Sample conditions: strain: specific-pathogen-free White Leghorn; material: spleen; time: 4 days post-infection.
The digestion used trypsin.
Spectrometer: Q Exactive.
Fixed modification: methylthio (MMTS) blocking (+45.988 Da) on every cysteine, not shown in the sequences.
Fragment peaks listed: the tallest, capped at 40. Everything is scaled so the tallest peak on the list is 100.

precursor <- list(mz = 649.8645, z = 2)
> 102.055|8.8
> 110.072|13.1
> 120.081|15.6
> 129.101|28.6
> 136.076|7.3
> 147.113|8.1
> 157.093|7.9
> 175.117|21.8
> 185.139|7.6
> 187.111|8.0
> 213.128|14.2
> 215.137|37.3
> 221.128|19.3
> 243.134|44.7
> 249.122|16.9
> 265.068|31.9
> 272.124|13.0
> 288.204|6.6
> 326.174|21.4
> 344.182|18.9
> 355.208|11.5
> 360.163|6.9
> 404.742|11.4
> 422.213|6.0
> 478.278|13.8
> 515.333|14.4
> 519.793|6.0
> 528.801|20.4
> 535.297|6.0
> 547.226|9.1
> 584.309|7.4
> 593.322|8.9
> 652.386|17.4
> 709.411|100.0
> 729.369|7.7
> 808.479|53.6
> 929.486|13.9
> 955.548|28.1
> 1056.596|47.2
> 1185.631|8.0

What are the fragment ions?
175.117 = y(1)+, 288.204 = y(2)+, 515.333 = y(4)+, 652.386 = y(5)+, 709.411 = y(6)+, 355.208 = y(6)++, 808.479 = y(7)+, 404.742 = y(7)++, 955.548 = y(8)+, 478.278 = y(8)++, 1056.596 = y(9)+, 528.801 = y(9)++, 1185.631 = y(10)+, 593.322 = y(10)++, 243.134 = b(2)+, 344.182 = b(3)+, 519.793 = y(9)-H2O++, 326.174 = b(3)-H2O+, 215.137 = a(2)+, 221.128 = int. TF-CO, 249.122 = int. TF, 422.213 = int. VGHQ, 102.055 = imm. E, 110.072 = imm. H, 120.081 = imm. F

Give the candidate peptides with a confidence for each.
LETFVGHQVLR
Estimated confidence: firm

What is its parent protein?
Carboxypeptidase A2 (CPA2, A0A8V0XSY3), residues 17 to 27.

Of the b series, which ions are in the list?
b2 and b3.

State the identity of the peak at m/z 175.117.
Peak at m/z 175.117, assigned y(1)+: the last residue (R), charge 1+.

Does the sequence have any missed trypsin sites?
None were missed.